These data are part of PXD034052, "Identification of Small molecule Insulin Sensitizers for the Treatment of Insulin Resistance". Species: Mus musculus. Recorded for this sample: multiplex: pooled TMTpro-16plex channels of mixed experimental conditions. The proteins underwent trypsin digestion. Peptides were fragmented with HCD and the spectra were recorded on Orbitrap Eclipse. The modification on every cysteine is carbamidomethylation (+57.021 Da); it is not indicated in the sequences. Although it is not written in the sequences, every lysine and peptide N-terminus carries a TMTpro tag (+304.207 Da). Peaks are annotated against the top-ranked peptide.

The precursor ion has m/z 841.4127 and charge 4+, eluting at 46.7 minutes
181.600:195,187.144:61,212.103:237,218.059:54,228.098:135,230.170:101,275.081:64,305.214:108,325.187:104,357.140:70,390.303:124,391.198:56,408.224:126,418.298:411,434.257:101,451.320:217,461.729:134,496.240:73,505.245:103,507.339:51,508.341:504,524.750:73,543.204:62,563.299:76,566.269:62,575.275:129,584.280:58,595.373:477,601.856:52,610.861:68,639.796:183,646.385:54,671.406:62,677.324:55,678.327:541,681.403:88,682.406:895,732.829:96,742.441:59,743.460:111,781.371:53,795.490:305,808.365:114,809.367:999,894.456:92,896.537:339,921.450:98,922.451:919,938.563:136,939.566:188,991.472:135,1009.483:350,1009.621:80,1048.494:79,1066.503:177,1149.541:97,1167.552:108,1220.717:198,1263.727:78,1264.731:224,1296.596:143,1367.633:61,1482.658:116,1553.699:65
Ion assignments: 212.10 internal PN, 218.06 internal GC, 275.08 internal GCG, 305.21 tag ion, 325.19 internal PNL, 434.26 b1, 451.32 y1, 508.34 y2, 563.30 b2, 595.37 y3, 601.86 y9-H2O++, 610.86 y9++, 678.33 b3, 682.41 y4, 781.37 a4, 795.49 y5, 809.37 b4, 894.46 a5, 896.54 y6, 922.45 b5, 991.47 b6-H2O, 1009.48 b6, 1009.62 y7, 1048.49 b7-H2O, 1066.50 b7, 1149.54 b8-H2O, 1167.55 b8, 1220.72 y9, 1296.60 b9, 1367.63 b10, 1482.66 b11, 1553.70 b12
Putative peptide: EEDMLSGTEADAGCGLSDPNLTLSSGK, 99%
Mods: only the fixed ones
Calculated monoisotopic mass: 3361.6151 Da
Precursor mass error: +2.0 ppm
Explained intensity: 69%
Backbone bonds with an ion: 20 of 26
Protein's organism: Mus musculus
Measured neutral mass: 3361.622 Da
Residues the ladder does not order: G13-D18, P19-N20